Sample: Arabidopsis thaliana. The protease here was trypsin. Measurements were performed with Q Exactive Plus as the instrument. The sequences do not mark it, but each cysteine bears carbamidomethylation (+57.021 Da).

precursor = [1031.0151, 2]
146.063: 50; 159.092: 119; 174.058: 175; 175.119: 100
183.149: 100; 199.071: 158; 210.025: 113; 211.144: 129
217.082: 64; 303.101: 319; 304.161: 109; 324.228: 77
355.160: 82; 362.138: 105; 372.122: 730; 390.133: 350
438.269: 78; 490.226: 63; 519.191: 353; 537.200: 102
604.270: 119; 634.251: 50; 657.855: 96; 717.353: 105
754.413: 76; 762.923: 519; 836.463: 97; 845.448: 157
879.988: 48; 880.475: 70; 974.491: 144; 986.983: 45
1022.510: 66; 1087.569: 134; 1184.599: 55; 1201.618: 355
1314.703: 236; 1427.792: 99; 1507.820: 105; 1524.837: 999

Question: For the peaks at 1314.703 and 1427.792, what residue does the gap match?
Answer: The gap amounts to 113.089; the matching residue is leucine or isoleucine (L/I) at residue mass 113.084.

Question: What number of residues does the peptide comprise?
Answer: 17 residues long.

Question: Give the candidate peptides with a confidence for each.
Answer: (ac)-MESFPIINLEKLNGEER
Posterior probability: 99%

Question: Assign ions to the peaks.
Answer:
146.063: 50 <a1>; 159.092: 119 <unknown>; 174.058: 175 <b1>; 175.119: 100 <y1>
183.149: 100 <int(PI-CO)>; 199.071: 158 <int(ES-H2O)>; 210.025: 113 <unknown>; 211.144: 129 <int(PI)>
217.082: 64 <int(ES)>; 303.101: 319 <b2>; 304.161: 109 <y2>; 324.228: 77 <int(PII)>
355.160: 82 <unknown>; 362.138: 105 <a3>; 372.122: 730 <b3-H2O>; 390.133: 350 <b3>
438.269: 78 <int(PIIN)>; 490.226: 63 <y4>; 519.191: 353 <b4-H2O>; 537.200: 102 <b4>
604.270: 119 <y5>; 634.251: 50 <b5>; 657.855: 96 <y11 2+>; 717.353: 105 <y6>
754.413: 76 <y13-NH3 2+>; 762.923: 519 <y13 2+>; 836.463: 97 <y14 2+>; 845.448: 157 <y7>
879.988: 48 <unknown>; 880.475: 70 <unknown>; 974.491: 144 <y8>; 986.983: 45 <unknown>
1022.510: 66 <p-NH3 2+>; 1087.569: 134 <unknown>; 1184.599: 55 <y10-NH3>; 1201.618: 355 <y10>
1314.703: 236 <y11>; 1427.792: 99 <y12>; 1507.820: 105 <y13-NH3>; 1524.837: 999 <y13>

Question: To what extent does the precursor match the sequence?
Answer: By calculation the m/z is 1031.0197, which means an error of -4.5 ppm.

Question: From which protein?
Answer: 1-aminocyclopropane-1-carboxylate oxidase 4 (ACO4, Q06588), residues 1 to 17.

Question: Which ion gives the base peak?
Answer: The ion y13 accounts for m/z 1524.837: the last 13 residues (PIINLEKLNGEER), charge 1+.